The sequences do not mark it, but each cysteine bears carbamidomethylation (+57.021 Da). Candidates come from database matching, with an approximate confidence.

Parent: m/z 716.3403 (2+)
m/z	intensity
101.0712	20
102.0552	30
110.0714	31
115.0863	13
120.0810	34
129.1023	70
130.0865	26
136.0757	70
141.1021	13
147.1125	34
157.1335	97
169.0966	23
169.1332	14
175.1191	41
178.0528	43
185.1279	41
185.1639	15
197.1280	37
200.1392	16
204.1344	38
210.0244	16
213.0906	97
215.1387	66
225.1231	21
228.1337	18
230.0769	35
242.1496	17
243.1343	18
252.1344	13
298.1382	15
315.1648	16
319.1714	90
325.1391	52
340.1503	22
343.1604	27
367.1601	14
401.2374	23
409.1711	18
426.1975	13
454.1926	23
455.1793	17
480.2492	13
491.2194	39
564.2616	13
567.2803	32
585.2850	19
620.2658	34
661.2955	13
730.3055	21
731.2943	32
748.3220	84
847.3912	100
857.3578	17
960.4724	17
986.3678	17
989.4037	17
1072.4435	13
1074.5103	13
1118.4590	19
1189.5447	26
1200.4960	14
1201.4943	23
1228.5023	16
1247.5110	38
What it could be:
1. ELDNLVQEGN(+0.98)GSR [98%]
Molecular formula: C57H94N18O25 | Calculated mass: 1430.6638 Da | Error: +1.6 ppm | Share of listed intensity explained: 42% | Backbone bonds with an ion: 9 of 12 | Observed mass: 1430.666 Da
What each peak is:
- 175.1191: y1 +R
- 319.1714: y3 +GS
- 491.2194: y5 +GN(+0.98)
- 620.2658: y6 +E
- 748.3220: y7 +Q
- 847.3912: y8 +V
- 960.4724: y9 +L
- 1074.5103: y10 +N
- 1189.5447: y11 +D
- 243.1343: b2 +EL
- 585.2850: b5 +DNL
- 730.3055: y7-H2O
- 731.2943: y7-NH3
- 225.1231: b2-H2O
- 340.1503: b3-H2O
- 454.1926: b4-H2O
- 455.1793: b4-NH3
- 567.2803: b5-H2O
- 102.0552: a1
- 215.1387: a2
- 230.0769: GN(+0.98)G internal
- 343.1604: LDN internal
- 101.0712: immonium Q

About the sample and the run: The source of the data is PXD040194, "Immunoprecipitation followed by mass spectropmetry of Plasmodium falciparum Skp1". Sample from Plasmodium falciparum 3D7. The proteins were cleaved with trypsin. Precursors were fragmented using HCD; instrument: Q Exactive HF.